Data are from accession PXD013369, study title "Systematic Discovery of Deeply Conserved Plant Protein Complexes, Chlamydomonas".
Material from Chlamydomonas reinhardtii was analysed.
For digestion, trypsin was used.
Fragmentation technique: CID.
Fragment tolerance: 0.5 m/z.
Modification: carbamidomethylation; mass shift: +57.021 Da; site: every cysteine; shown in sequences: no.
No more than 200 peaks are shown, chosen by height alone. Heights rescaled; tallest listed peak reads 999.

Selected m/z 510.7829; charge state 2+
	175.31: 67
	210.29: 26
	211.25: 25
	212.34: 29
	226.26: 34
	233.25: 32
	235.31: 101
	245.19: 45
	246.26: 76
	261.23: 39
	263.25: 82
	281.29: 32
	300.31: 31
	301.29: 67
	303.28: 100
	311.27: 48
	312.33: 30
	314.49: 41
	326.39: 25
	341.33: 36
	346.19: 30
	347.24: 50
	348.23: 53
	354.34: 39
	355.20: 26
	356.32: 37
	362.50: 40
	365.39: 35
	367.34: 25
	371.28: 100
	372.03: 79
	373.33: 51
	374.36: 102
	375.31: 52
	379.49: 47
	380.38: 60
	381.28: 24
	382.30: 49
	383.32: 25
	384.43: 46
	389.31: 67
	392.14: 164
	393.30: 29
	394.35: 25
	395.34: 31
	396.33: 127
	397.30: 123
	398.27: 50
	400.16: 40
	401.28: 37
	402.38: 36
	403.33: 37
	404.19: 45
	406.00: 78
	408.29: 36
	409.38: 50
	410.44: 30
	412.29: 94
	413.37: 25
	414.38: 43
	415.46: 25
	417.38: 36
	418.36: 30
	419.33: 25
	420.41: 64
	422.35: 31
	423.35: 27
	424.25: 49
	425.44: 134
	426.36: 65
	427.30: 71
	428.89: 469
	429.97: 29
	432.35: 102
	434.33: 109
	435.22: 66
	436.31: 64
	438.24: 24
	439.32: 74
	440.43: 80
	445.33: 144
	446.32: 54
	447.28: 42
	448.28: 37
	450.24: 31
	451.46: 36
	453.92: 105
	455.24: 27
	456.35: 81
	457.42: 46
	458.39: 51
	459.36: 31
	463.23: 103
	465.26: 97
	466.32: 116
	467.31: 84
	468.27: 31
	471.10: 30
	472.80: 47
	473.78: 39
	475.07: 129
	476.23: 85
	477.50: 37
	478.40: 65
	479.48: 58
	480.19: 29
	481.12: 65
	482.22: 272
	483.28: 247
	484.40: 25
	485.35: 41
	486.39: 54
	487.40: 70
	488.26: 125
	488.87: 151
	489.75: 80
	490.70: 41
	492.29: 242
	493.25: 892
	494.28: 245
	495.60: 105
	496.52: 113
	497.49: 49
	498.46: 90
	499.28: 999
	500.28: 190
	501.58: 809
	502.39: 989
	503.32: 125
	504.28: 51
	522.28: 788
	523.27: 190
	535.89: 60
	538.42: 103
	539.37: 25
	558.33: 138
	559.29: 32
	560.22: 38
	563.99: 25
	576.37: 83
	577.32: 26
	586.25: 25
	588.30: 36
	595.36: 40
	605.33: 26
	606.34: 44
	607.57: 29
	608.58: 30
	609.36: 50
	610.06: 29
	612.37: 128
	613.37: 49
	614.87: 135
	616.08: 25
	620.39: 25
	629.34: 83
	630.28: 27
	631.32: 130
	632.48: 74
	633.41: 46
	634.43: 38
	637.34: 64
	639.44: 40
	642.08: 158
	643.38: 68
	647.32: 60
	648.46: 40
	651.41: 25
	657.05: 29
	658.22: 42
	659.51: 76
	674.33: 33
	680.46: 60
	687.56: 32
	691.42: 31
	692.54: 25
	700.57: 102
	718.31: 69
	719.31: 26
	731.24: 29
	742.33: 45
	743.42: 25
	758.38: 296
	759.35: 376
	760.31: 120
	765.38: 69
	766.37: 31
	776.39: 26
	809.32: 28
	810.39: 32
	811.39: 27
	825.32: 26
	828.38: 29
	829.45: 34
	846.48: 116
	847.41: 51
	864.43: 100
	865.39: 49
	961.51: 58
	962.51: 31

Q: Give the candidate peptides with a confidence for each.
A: RVQDIFSR
Conf.: 99%

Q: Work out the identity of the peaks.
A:
499.28: b4
501.58: p-H2O^2
522.28: y4
759.35: b6
482.22: b4-NH3
500.28: b4 13C
523.27: y4 13C
392.14: y3-NH3
612.37: b5
760.31: b6 13C
846.48: b7
864.43: y7
613.37: b5 13C
865.39: y7 13C
393.30: y3-NH3 13C

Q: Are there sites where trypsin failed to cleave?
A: The enzyme failed to cut after R1, giving a count of 1.

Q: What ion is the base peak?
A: m/z: 499.28 | Ion: b4 | Description: the first 4 residues (RVQD), charge 1+

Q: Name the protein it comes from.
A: Uncharacterized protein (CHLRE_01g038850v5, A0A2K3E781), residues 641 to 648.